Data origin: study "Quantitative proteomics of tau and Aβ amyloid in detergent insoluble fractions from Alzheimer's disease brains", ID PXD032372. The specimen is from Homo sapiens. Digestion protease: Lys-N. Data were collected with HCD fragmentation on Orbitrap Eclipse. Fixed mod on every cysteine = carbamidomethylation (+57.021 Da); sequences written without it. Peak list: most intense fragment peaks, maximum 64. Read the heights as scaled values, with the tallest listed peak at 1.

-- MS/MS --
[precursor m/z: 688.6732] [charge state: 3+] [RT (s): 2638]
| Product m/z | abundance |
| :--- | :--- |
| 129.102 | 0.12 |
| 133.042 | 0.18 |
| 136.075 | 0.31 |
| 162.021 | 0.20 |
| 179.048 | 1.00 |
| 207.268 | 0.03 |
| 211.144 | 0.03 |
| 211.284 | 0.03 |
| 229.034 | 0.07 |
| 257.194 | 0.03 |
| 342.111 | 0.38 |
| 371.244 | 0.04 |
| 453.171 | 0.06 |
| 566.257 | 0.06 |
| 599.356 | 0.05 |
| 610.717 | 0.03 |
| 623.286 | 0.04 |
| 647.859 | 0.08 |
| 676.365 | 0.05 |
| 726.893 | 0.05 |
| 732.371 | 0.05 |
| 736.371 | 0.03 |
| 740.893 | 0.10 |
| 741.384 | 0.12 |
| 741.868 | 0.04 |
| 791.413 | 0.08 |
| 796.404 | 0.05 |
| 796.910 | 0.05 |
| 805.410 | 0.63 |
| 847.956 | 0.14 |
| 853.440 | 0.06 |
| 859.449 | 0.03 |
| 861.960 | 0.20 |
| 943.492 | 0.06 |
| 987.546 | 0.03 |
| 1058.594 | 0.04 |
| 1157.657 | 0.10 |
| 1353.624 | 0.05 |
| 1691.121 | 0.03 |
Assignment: KKNLDSTTVAVHGEEIYC (prob. 0.99)
PTMs: only the fixed ones
Calculated mass: 2062.9994 Da
Matched intensity: 78%
Cleavages seen: 12 of 17
Residues whose order the peaks leave open: L4-D5, S6-V9
Annotated peaks: 129.102 [b2^2], 133.042 [C(cam) immonium], 136.075 [Y immonium], 179.048 [y1], 257.194 [b2], 342.111 [y2], 371.244 [b3], 453.171 [int(HGEE)], 599.356 [b5], 647.859 [b12^2], 676.365 [b13^2], 732.371 [b14-NH3^2], 740.893 [b14^2], 796.404 [b15-H2O^2], 796.910 [b15-NH3^2], 805.410 [b15^2], 853.440 [b16-NH3^2], 861.960 [b16^2], 943.492 [b17^2], 987.546 [b9], 1058.594 [b10], 1157.657 [b11]